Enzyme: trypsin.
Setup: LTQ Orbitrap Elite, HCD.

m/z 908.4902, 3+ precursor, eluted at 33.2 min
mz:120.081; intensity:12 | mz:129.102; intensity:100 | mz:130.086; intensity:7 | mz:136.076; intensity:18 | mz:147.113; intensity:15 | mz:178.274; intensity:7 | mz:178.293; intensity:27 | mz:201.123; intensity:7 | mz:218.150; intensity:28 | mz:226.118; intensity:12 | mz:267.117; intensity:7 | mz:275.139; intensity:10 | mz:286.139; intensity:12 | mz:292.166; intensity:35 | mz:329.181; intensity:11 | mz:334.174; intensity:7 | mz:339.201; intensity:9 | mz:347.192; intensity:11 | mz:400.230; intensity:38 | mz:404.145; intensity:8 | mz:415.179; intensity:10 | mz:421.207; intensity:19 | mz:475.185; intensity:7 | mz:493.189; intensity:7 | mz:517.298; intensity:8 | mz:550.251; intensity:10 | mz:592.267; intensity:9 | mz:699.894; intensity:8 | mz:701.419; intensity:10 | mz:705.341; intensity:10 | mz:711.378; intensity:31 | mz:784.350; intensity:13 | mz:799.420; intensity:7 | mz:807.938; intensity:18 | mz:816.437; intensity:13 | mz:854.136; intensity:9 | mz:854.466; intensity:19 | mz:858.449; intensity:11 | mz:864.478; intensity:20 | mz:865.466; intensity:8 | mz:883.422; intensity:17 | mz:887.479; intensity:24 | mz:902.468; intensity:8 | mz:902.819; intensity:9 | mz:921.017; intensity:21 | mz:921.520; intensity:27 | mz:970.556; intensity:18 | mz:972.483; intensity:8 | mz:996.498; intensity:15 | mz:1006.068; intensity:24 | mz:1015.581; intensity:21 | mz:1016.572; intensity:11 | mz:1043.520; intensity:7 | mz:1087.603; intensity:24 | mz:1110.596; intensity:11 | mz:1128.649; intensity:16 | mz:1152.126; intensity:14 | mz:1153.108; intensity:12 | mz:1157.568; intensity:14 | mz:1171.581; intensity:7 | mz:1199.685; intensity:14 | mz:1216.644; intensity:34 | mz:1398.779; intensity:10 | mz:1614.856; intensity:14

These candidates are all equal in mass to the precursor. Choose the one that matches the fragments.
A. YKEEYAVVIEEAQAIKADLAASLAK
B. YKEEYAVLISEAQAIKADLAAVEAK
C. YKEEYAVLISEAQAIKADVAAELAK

YKEEYAVLISEAQAIKADLAAVEAK, listed as B. Match counts for b and y ions: 13 for A, 27 for B and 25 for C.

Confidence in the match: firm, 99%
Fragment assignments: y1-H2O (129.102) | y1-NH3 (130.086) | imm Y (136.076) | y1 (147.113) | y2-NH3 (201.123) | y2 (218.150) | b4-NH3++ (267.117) | b2-NH3 (275.139) | b2 (292.166) | y3-H2O (329.181) | internal-YAV (334.174) | y3 (347.192) | b3 (421.207) | internal-EEYA (493.189) | y5 (517.298) | b4 (550.251) | y14++ (699.894) | y7 (701.419) | b6 (784.350) | y8-NH3 (799.420) | y16++ (807.938) | y8 (816.437) | y24+++ (854.136) | y24+++ isotope (854.466) | y17++ (864.478) | b7 (883.422) | y9 (887.479) | precursor-NH3+++ (902.819) | y18++ (921.017) | y18++ isotope (921.520) | y19++ (970.556) | b8 (996.498) | y20++ (1006.068) | y10 (1015.581) | y21++ (1087.603) | y11 (1128.649) | y22++ (1152.126) | y12 (1199.685) | y23++ (1216.644) | y14 (1398.779) | y16 (1614.856)
Probable second peptide in the scan: MYSYVTEELPQLINANFPVDPQR, 3+, precursor 908.78. Ions: y3 (400.230) | y6 (711.378) | y7 (858.449) | y8 (972.483) | y9 (1043.520) | y10 (1157.568)